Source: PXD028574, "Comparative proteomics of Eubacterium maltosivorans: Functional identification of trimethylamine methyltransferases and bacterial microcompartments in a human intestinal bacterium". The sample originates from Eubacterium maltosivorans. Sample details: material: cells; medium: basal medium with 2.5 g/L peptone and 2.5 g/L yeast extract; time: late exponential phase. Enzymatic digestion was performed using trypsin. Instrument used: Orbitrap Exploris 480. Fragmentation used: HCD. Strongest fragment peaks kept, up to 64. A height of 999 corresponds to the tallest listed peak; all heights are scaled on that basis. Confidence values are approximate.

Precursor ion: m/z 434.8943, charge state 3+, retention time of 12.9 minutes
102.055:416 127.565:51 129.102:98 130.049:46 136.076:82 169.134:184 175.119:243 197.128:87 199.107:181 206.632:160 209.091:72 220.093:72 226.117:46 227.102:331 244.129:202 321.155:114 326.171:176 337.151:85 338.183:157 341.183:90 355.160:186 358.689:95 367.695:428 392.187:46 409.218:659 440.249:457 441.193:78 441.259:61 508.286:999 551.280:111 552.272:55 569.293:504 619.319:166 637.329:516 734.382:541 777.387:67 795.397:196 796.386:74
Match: KDPVEPEVAYR
Probability correct: 99%
Molecular formula: C58H91N15O19 | Calculated mass: 1301.6616 Da | Precursor mass error: -0.4 ppm | Share of listed intensity explained: 82% | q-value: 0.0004 | Taxon: Eubacterium maltosivorans | Observed mass: 1301.661 Da | Order taken from the database: K1-D2
Assigned peaks:
102.055 416 imm(E)
127.565 51 none
129.102 98 none
130.049 46 none
136.076 82 imm(Y)
169.134 184 internal PV-CO
175.119 243 y1
197.128 87 internal PV
199.107 181 none
206.632 160 none
209.091 72 none
220.093 72 none
226.117 46 b2-H2O
227.102 331 b2-NH3
244.129 202 b2
321.155 114 y2-NH3
326.171 176 internal PVE
337.151 85 none
338.183 157 y2
341.183 90 b3
355.160 186 none
358.689 95 y6-H2O++
367.695 428 y6++
392.187 46 none
409.218 659 y3
440.249 457 b4
441.193 78 none
441.259 61 none
508.286 999 y4
551.280 111 b5-H2O
552.272 55 b5-NH3
569.293 504 b5
619.319 166 y5-H2O
637.329 516 y5
734.382 541 y6
777.387 67 none
795.397 196 none
796.386 74 none